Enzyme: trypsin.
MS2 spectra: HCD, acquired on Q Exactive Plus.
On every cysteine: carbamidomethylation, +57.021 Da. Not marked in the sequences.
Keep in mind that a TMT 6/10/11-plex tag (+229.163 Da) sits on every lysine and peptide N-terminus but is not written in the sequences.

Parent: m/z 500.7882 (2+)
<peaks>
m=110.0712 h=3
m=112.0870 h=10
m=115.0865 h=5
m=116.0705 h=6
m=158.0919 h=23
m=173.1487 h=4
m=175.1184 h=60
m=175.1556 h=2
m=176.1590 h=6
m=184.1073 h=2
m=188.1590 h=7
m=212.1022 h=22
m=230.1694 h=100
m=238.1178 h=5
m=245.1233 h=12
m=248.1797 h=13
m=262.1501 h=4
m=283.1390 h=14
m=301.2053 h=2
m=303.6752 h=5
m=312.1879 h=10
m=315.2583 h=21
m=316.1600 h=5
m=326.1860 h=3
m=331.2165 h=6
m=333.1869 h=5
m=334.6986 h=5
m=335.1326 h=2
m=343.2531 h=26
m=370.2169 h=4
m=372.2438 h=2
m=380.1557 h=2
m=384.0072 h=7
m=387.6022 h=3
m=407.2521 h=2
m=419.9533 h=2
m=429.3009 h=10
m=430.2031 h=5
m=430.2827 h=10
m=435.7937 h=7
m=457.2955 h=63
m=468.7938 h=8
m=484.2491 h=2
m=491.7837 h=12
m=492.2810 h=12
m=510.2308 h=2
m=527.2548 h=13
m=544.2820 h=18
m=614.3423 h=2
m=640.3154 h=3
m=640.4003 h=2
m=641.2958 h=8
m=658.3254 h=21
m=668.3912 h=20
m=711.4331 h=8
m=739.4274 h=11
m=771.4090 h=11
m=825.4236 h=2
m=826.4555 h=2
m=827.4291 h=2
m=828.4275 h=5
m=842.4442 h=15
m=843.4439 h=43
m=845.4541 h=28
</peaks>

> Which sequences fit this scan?
LNPNASR - high, 99%

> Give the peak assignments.
230.1694: tag ion | 457.2955: b2 | 175.1184: y1 | 343.2531: b1 | 158.0919: y1-NH3 | 212.1022: int NP | 658.3254: y6 | 315.2583: a1 | 668.3912: b4 | 544.2820: y5 | 283.1390: int PNA | 527.2548: y5-NH3 | 492.2810: prec-H2O++ 13C | 491.7837: prec-H2O++ | 245.1233: y2-NH3 | 739.4274: b5 | 112.0870: immonium R-NH3 | 429.3009: a2 | 641.2958: y6-NH3 | 711.4331: a5 | 333.1869: y3 | 316.1600: y3-NH3 | 430.2031: y4-NH3 | 262.1501: y2 | 640.3154: y6-H2O | 640.4003: a4 | 184.1073: int NP-CO | 826.4555: b6

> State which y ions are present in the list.
y1, y2, y3, y5 and y6.